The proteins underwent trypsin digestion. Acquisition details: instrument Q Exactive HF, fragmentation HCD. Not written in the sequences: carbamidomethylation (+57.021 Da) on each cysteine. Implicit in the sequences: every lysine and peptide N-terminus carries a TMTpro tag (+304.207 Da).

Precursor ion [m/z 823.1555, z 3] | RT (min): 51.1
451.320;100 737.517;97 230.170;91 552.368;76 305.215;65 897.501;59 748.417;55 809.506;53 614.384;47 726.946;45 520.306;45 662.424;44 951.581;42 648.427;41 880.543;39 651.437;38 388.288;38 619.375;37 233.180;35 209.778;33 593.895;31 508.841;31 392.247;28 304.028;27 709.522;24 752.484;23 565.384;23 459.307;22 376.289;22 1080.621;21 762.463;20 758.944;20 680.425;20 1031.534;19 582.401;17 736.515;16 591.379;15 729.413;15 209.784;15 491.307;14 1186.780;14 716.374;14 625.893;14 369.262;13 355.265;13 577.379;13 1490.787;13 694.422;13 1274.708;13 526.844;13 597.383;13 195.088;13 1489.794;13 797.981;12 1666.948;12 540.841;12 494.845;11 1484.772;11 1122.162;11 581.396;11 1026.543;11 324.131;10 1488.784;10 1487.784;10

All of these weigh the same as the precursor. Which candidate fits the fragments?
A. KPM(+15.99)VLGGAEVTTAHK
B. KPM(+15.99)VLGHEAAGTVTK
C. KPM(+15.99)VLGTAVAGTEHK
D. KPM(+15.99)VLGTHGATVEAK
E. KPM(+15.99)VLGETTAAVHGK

KPM(+15.99)VLGHEAAGTVTK (B). A count of matched b and y ions gives 8 for A, 17 for B, 8 for C, 8 for D and 8 for E.

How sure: 99%
Explained peaks:
  305.22 intact tag
  324.13 internal-GHE
  369.26 b1++
  451.32 y1
  491.31 b3++
  540.84 b4++
  552.37 y2
  597.38 b5++
  625.89 b6++
  651.44 y3
  694.42 b7++
  709.52 a1
  737.52 b1
  752.48 y4
  758.94 b8++
  809.51 y5
  880.54 y6
  951.58 y7
  1080.62 y8
  1186.78 b6-CH4SO
  1274.71 y10
  1666.95 y14-CH4SO